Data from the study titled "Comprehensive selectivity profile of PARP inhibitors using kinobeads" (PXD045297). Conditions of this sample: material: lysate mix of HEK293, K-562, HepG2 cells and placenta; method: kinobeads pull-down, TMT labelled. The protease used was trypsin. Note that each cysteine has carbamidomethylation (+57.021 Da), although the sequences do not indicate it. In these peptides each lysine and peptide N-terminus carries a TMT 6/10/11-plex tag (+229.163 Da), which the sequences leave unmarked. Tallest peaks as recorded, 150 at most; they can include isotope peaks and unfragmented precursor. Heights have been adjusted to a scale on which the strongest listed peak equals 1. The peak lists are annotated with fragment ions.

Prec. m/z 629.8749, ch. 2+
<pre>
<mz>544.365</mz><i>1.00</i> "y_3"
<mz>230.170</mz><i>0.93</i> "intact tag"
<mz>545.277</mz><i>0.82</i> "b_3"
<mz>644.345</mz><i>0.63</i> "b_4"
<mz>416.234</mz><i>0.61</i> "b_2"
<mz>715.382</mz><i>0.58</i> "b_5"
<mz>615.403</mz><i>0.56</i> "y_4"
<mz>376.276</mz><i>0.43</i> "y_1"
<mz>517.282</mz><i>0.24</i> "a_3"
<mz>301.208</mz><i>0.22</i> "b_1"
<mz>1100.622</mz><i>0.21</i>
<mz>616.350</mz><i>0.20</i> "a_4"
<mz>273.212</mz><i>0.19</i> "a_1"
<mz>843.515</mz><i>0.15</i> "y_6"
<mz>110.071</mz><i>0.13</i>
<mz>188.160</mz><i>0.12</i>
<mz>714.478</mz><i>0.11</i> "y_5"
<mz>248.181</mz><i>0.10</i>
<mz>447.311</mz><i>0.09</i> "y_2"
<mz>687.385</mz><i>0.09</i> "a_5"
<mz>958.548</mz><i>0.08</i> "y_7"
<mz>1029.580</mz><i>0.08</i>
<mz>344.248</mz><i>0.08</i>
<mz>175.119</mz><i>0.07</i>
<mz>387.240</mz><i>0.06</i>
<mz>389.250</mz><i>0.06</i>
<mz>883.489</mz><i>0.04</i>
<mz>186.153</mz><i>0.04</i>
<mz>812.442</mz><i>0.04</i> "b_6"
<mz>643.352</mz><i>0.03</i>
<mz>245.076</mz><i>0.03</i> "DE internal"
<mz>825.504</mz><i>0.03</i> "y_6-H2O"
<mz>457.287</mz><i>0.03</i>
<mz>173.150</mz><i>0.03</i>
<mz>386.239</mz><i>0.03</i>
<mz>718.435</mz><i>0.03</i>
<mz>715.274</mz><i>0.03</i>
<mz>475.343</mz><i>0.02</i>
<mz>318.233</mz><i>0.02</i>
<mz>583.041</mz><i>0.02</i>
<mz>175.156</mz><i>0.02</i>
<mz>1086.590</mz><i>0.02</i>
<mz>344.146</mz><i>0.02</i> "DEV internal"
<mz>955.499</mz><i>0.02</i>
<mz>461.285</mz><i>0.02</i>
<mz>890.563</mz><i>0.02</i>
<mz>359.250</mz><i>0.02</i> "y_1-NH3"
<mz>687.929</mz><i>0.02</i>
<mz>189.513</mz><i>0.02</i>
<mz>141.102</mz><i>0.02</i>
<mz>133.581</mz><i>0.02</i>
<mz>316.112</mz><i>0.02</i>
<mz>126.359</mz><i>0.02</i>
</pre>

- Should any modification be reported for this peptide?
  No, nothing to report.

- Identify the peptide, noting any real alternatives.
  ADEVAPAK
How sure: high, 99%